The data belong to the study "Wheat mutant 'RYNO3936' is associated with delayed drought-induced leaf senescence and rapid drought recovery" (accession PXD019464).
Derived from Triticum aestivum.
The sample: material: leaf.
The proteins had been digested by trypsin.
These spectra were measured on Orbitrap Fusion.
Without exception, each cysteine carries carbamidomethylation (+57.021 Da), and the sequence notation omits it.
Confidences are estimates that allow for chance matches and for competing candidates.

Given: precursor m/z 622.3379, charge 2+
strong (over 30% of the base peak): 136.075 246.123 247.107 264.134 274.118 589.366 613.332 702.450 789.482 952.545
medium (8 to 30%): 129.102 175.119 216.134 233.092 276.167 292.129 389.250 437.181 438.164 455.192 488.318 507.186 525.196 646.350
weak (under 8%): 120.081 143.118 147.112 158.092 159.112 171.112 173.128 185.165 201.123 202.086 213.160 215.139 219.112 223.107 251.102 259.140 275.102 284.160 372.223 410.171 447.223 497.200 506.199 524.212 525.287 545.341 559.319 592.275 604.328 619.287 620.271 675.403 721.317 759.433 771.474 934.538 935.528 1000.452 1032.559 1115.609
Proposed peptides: {"QYYSITVLTR": 0.99}
Elemental formula: C57H90N14O17
Matched peaks:
immonium Y 136.075
y1-NH3 158.092
internal SI-CO 173.128
y1 175.119
internal VL-CO 185.165
internal SI 201.123
internal VL 213.160
internal IT 215.139
internal YS-CO 223.107
internal YS-H2O 233.092
internal YS 251.102
y2-NH3 259.140
a2 264.134
b2-H2O 274.118
b2-NH3 275.102
y2 276.167
b2 292.129
y3-NH3 372.223
y3 389.250
b3-H2O 437.181
b3-NH3 438.164
b3 455.192
y4 488.318
b4-H2O 524.212
b4-NH3 525.196
y5 589.366
p-H2O 2+ 613.332
y6 702.450
y7-H2O 771.474
y7 789.482
y8-H2O 934.538
y8 952.545
y9 1115.609